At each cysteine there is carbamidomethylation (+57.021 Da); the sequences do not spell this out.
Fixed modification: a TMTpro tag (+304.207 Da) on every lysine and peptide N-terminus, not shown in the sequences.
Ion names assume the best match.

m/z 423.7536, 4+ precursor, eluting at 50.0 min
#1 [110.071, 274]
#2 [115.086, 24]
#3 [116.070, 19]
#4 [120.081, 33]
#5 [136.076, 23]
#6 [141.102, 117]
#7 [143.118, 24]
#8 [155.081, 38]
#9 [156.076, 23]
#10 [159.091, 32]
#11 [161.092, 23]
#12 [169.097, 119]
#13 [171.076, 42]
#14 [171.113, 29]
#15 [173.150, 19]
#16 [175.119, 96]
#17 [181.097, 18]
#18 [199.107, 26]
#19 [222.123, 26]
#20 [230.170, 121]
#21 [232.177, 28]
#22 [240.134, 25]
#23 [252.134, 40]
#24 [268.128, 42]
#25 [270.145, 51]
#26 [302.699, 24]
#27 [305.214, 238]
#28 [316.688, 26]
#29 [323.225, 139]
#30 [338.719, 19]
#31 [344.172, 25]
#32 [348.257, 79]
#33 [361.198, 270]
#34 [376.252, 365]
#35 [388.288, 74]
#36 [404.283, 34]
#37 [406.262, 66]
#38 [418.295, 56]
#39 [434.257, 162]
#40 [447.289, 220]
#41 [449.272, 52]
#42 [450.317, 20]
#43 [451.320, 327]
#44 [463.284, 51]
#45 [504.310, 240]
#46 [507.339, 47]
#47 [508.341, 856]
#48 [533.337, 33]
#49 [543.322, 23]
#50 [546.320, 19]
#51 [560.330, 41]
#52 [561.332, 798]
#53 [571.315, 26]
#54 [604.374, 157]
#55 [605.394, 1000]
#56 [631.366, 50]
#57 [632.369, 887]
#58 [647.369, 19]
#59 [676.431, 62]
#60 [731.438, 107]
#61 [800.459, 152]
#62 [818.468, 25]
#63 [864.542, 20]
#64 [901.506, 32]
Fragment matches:
int(PA-CO): 141.10
int(AV-CO): 143.12
int(PG): 155.08
int(PA): 169.10
int(AV): 171.11
int(TP-H2O): 181.10
int(TP): 199.11
int(TPA-H2O): 252.13
int(TPA): 270.15
tag ion: 305.21
y4++: 338.72
a1: 348.26
b1: 376.25
b2: 447.29
y1: 451.32
b3: 504.31
y2: 508.34
a4: 533.34
b4-H2O: 543.32
b4: 561.33
a5: 604.37
y3: 605.39
b5: 632.37
y4: 676.43
b6: 731.44
b7-H2O: 800.46
b7: 818.47
b8-H2O: 901.51
ID: AAGGAVSTPAPGK, secure
Mods: only the fixed ones | Molecular formula: C62[13C]14H128N16[15N]4O22 | Monoisotopic mass: 1690.9863 Da | Precursor mass error: -0.6 ppm | Intensity explained: 75% | Protein: Nucleolar and coiled-body phosphoprotein 1 (Nolc1, E9Q5C9) | Location: 497-509

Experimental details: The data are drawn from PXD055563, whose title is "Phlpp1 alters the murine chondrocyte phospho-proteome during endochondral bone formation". Sample organism: Mus musculus. The sample: material: chondrocytes; extract: total protein (unenriched); fraction: 07. Peptides were produced with trypsin as the protease. Acquired on Orbitrap Fusion Lumos.